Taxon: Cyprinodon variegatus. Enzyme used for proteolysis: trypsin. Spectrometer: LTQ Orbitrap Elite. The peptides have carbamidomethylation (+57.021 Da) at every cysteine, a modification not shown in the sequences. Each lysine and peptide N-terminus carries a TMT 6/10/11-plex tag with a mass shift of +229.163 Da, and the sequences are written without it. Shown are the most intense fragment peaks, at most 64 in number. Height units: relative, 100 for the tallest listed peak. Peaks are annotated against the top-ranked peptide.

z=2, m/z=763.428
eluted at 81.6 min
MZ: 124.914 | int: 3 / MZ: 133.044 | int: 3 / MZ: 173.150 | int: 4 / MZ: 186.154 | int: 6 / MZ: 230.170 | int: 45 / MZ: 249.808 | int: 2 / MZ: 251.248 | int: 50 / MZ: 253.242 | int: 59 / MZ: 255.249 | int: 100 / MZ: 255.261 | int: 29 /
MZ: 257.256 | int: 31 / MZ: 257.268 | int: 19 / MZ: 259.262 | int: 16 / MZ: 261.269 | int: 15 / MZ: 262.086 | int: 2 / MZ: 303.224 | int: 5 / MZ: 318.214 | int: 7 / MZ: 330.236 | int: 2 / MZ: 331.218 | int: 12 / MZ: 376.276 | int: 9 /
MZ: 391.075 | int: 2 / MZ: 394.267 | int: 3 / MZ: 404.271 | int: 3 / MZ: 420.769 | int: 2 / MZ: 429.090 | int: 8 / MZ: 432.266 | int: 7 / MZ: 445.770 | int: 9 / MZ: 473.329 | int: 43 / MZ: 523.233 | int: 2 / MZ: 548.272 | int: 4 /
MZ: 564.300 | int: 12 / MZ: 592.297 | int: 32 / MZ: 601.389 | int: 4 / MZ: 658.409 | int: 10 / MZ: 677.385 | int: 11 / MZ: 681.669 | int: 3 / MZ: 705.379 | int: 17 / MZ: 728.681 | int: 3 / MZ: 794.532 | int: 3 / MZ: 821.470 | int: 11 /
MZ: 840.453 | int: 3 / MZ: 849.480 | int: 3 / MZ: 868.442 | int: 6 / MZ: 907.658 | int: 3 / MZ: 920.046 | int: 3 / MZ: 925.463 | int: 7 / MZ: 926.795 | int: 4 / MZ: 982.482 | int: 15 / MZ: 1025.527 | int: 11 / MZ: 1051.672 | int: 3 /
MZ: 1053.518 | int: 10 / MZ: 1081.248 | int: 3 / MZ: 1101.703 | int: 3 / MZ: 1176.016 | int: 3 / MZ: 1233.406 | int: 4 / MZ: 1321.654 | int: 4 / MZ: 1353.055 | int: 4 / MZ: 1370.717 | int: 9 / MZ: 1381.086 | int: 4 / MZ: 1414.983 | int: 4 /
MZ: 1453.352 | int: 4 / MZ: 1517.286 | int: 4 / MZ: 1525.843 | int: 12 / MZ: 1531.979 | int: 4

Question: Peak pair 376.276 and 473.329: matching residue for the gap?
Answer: The step is 97.053; proline (P) has residue mass 97.053 and matches it.

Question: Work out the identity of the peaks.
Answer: 376.276 = y1 +K, 473.329 = y2 +P, 601.389 = y4 +GA, 658.409 = y5 +G, 821.470 = y6 +Y, 331.218 = b1 +T, 432.266 = b2 +T, 592.297 = b3 +C, 705.379 = b4 +I, 868.442 = b5 +Y, 925.463 = b6 +G, 982.482 = b7 +G, 1053.518 = b8 +A, 303.224 = a1, 404.271 = a2, 564.300 = a3, 677.385 = a4, 840.453 = a5, 1025.527 = a8, 1525.843 = parent, 133.044 = imm C(cam), 230.170 = whole tag

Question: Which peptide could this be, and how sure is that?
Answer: TTCIYGGAPK (almost certain)

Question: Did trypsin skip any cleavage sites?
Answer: Zero missed sites.

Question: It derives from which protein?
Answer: RNA helicase (A0A3Q2FXR2), residues 201 to 210.

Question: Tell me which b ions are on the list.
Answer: b1, b2, b3, b4, b5, b6, b7 and b8.